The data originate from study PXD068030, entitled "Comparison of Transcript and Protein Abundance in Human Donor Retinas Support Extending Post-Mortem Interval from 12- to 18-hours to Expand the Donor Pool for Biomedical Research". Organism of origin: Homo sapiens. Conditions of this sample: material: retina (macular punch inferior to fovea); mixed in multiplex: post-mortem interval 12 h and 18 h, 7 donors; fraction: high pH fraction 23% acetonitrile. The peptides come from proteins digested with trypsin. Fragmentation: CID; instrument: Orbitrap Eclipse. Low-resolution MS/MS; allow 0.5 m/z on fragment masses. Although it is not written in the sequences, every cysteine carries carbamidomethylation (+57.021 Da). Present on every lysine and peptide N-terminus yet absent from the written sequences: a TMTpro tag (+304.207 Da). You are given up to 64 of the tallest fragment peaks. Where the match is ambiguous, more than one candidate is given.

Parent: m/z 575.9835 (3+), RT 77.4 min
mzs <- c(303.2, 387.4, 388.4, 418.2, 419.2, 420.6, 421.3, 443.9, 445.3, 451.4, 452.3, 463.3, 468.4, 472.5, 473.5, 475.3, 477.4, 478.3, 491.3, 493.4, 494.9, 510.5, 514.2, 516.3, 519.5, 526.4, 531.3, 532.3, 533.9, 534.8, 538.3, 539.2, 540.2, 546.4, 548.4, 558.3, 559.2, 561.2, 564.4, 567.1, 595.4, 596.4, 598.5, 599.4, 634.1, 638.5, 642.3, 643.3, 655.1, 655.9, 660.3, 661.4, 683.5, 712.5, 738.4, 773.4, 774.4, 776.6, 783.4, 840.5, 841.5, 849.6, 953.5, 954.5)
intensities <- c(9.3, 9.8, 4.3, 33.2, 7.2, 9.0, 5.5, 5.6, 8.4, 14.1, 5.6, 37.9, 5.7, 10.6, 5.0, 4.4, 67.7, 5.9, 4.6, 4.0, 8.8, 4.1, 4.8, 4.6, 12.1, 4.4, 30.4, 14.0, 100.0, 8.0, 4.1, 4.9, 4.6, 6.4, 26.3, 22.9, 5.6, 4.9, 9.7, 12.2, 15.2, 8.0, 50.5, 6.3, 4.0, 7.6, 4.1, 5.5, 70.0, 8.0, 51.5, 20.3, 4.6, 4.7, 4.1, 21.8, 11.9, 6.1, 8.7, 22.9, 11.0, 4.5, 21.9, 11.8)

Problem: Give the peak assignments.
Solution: 303.2 y2, 418.2 y3, 531.3 y4, 660.3 y5, 773.4 y6, 387.4 y6²⁺, 443.9 y7²⁺, 472.5 y8²⁺, 783.4 b4, 840.5 b5, 953.5 b6, 477.4 b6²⁺, 533.9 b7²⁺, 598.5 b8²⁺, 655.1 b9²⁺, 712.5 b10²⁺, 776.6 b11²⁺, 514.2 y4-NH3, 643.3 y5-NH3, 463.3 y8-H2O²⁺, 419.2 y3 iso1, 532.3 y4 iso1, 661.4 y5 iso1, 774.4 y6 iso1, 841.5 b5 iso1, 954.5 b6 iso1

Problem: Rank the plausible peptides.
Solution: YDSLGLLELDQR, probability 0.99

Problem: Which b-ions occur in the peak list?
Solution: b4, b5, b6, b7, b8, b9, b10 and b11.

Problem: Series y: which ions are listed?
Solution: y2, y3, y4, y5, y6, y7 and y8.

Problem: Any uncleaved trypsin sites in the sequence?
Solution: No site was missed.

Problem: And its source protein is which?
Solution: RAC-beta serine/threonine-protein kinase (AKT2, P31751), residues 456 to 467.